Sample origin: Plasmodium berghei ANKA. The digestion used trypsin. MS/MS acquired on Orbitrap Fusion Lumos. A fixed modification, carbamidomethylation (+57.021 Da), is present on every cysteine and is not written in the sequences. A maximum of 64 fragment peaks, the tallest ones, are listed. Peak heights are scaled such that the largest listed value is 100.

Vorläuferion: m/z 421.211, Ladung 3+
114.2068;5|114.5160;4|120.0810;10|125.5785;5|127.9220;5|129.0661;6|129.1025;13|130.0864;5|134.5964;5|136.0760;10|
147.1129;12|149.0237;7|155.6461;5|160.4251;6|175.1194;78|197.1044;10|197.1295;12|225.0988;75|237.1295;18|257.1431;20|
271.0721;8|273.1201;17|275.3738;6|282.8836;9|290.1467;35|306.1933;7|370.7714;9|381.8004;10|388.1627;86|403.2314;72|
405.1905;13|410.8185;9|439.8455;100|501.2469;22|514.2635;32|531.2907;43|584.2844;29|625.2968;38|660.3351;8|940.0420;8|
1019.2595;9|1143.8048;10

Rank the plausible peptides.
SHYITEQIDR (almost certain)

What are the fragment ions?
136.0760	imm Y
175.1194	y1
197.1044	a2
225.0988	b2
257.1431	y4-H2O^2+
273.1201	y2-NH3
290.1467	y2
388.1627	b3
403.2314	y3
501.2469	b4
514.2635	y4-NH3
531.2907	y4
584.2844	b5-H2O
660.3351	y5

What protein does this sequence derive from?
Protein SOC2 (PBANKA_1442200, A0A509ASE5), residues 4669 to 4678.

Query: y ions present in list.
y1, y2, y3, y4 and y5.